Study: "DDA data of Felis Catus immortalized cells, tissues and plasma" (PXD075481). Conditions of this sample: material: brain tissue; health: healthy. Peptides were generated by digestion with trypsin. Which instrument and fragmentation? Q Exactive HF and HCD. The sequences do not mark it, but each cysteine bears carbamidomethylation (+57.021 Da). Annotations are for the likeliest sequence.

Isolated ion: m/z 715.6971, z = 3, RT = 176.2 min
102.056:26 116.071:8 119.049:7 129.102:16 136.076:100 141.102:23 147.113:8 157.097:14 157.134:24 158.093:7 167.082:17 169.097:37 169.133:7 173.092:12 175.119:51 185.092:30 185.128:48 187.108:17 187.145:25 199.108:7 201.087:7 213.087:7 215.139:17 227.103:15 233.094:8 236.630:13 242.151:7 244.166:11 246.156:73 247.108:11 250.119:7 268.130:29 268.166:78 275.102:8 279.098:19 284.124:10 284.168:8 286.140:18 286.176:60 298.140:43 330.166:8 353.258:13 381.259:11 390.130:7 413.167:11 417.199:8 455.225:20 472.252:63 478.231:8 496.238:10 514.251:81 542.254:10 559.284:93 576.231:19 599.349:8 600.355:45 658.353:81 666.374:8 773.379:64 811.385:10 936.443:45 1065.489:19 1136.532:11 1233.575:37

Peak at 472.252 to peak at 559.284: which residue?
Gap of 87.032 observed, consistent with residue mass 87.032 for serine (S).

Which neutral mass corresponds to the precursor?
Neutral mass = 3 × (m/z − 1.00728) = 2144.069 Da.

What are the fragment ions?
175.119 y1; 246.156 y2; 472.252 y4; 236.630 y4++; 559.284 y5; 658.353 y6; 773.379 y7; 936.443 y8; 1065.489 y9; 1136.532 y10; 1233.575 y11; 185.128 b2; 286.176 b3; 158.093 y1-NH3; 455.225 y4-NH3; 542.254 y5-NH3; 268.166 b3-H2O; 157.134 a2; 141.102 int. PA-CO; 157.097 int. PS-CO; 167.082 int. PS-H2O; 169.097 int. PA; 173.092 int. AT; 185.092 int. PS; 187.108 int. VS; 187.145 int. TL-CO; 199.108 int. PE-CO; 201.087 int. AE; 213.087 int. DP; 215.139 int. TL; 227.103 int. PE; 268.130 int. PST-H2O; 279.098 int. YD; 284.124 int. DPA; 286.140 int. PST; 298.140 int. PAE; 330.166 int. TLD; 413.167 int. DPAE; 417.199 int. STLD; 514.251 int. PSTLD; 576.231 int. PAEYD; 102.056 imm. E; 136.076 imm. Y

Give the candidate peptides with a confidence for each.
LATLPSTLDPAEYDVSPEAR (0.99)

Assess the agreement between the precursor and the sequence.
m/z calculated: 715.6952. Resulting error: +2.7 ppm.

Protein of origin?
NADH dehydrogenase [ubiquinone] 1 beta subcomplex subunit 4 (NDUFB4, A0ABI7YHT9), residues 11 to 30.

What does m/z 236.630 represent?
m/z 236.630 is identified as y4++, representing the last 4 residues (PEAR), charge 2+.